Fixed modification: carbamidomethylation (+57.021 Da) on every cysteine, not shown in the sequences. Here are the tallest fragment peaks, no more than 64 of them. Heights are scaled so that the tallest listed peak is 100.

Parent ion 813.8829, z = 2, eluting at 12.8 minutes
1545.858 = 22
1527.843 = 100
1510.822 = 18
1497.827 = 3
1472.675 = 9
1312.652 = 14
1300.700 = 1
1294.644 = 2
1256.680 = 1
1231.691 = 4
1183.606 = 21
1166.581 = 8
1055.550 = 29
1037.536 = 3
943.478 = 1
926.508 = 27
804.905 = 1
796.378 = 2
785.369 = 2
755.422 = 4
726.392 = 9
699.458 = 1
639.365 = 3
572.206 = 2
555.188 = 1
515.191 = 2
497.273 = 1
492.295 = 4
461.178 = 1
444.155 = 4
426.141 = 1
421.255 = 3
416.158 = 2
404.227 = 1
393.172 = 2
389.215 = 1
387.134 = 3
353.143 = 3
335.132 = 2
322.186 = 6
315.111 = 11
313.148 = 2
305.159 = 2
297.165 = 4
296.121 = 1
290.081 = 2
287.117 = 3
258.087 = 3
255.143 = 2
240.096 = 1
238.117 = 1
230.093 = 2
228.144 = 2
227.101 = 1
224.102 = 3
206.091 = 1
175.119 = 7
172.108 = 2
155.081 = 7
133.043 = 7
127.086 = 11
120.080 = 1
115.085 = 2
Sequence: GPCEQELSSFAVFR
Match probability: 99%
Modified residues: only the fixed ones; Monoisotopic mass: 1625.7508 Da; Intensity explained: 51%; Backbone bonds with an ion: 12 of 13; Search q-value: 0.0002; Order not fixed by the main ion series: L7-S8
Annotation: y1 (175.119), y2 (322.186), y3 (421.255), y4 (492.295), y5 (639.365), y6 (726.392), y8 (926.508), y9 (1055.550), y10 (1183.606), y11 (1312.652), y12 (1472.675), y13^2+ (785.369), b2 (155.081), b3 (315.111), b4 (444.155), b5 (572.206), y2-NH3 (305.159), y3-NH3 (404.227), y9-H2O (1037.536), y10-NH3 (1166.581), y11-H2O (1294.644), b4-H2O (426.141), b5-NH3 (555.188), a2 (127.086), a3 (287.117), a4 (416.158), CE internal (290.081), PCE internal (387.134), PCEQ internal (515.191), F immonium (120.080), C(cam) immonium (133.043)

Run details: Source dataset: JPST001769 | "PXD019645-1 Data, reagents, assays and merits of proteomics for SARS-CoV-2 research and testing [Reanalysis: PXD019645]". For digestion, trypsin was used. The data come from Orbitrap Fusion Lumos.